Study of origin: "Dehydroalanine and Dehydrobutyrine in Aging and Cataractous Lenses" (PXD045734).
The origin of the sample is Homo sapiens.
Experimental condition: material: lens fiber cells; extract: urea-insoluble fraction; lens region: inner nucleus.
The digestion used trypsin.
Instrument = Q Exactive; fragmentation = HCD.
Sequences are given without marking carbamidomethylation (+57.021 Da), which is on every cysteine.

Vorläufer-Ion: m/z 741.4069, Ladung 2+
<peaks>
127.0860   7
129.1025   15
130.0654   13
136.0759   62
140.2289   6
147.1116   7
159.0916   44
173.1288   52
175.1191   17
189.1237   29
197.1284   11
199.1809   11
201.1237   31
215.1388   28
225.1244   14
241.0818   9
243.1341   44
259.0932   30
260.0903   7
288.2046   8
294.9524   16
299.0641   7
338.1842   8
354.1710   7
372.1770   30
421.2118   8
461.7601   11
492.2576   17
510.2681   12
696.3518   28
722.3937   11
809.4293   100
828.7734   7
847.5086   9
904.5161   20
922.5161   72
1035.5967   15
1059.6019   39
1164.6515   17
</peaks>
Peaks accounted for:
mz,ion
159.09,Imm-W
173.13,a2
189.12,y2
201.12,b2
215.14,internal LE-28
225.12,internal LE-18
241.08,internal EE-18
243.13,internal LE
259.09,internal EE
338.18,b3
372.18,internal LEE
421.21,b4-18
461.76,b8(2+)
492.26,b5-18
510.27,b5
696.35,b6
809.43,b7
904.52,b8-18
922.52,b8
1035.60,b9
1164.65,b10
Peptide call: SIHTAWLILEELG
Confidence: 99%
Modifications: none | Share of listed intensity explained: 70% | Backbone bonds with an ion: 9 of 12 | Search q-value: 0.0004 | Protein: Bisphosphoglycerate mutase (BPGM, P07738) | Protein positions: 63-75 | Specificity: one end was not made by the enzyme | Stretches of unproven order: S1-I2, T4-A5, L12-G13